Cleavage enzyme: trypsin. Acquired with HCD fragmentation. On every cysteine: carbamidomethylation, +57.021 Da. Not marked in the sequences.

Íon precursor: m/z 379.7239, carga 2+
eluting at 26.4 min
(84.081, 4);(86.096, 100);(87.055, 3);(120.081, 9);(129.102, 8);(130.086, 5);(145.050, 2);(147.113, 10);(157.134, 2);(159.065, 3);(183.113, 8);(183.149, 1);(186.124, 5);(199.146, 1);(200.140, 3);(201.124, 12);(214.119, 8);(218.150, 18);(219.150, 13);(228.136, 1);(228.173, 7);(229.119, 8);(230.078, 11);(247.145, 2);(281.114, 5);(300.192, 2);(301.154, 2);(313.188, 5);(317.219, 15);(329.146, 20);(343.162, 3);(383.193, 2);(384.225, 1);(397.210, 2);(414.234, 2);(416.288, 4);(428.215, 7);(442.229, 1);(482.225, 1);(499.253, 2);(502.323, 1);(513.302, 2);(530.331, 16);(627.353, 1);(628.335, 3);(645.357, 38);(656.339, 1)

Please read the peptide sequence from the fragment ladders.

A precursor at m/z 379.7239 with charge 2+ means a neutral mass of 757.433 Da.

y ladder from the C-terminus, baseline water + proton = 19.018:
y1 147.113: +128.095 = K
y2 218.150: +71.037 = A
y3 317.219: +99.069 = V
y4 416.288: +99.069 = V
y5 530.331: +114.043 = N
y6 645.357: +115.026 = D
Beyond the last y ion, up to the whole peptide (MH+): 113.08 = L/I

In the b series, reading runs from the N-terminus and begins at a proton (1.007):
b2 229.119: +228.112 = a gap consistent with D + L/I, or E + V, or M + P
b3 343.162: +114.043 = N
b4 442.229: +99.067 = V
Delta mass, final b ion to full peptide (MH+ minus water): 298.20 = a gap, left open

We match the spectrum to LDNVVAK, calculated mass 757.433 Da. Note that the steps do not separate L from I.

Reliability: high
What each peak is: y1 = 147.113, y2 = 218.150, y3 = 317.219, y4 = 416.288, y5 = 530.331, y6 = 645.357, b2 = 229.119, b3 = 343.162, b4 = 442.229, y1-H2O = 129.102, y1-NH3 = 130.086, y2-H2O = 200.140, y3-NH3 = 300.192, y5-NH3 = 513.302, y6-NH3 = 628.335, a2 = 201.124, a4 = 414.234, internal-NV-CO = 186.124, internal-VV = 199.146, internal-NV = 214.119, internal-DN = 230.078, internal-NVV = 313.188, internal-DNV = 329.146, internal-NVVA = 384.225, internal-DNVV = 428.215, imm(K-NH3) = 84.081, imm(L/I) = 86.096, imm(N) = 87.055